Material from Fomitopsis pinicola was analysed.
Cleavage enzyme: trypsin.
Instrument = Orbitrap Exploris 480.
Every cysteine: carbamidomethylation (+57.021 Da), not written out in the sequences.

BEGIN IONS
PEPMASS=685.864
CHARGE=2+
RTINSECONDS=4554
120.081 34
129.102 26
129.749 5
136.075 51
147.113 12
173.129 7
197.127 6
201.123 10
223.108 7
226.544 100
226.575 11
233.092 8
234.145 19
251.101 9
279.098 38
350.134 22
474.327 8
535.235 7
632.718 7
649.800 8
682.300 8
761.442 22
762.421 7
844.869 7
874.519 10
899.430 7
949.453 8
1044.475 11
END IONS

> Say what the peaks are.
| m/z | ion |
|---|---|
| 147.113 | y1 +K |
| 474.327 | y4 +TLI |
| 761.442 | y7 +ASE |
| 874.519 | y8 +L |
| 279.098 | b2 +YD |
| 350.134 | b3 +A |
| 129.102 | y1-H2O |
| 251.101 | a2 |
| 120.081 | Imm-F |
| 136.075 | Imm-Y |

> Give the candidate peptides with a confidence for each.
YDAFLASETLIK
Reliability: confident

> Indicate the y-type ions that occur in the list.
y1, y4, y7 and y8.

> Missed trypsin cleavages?
Missed sites: 0.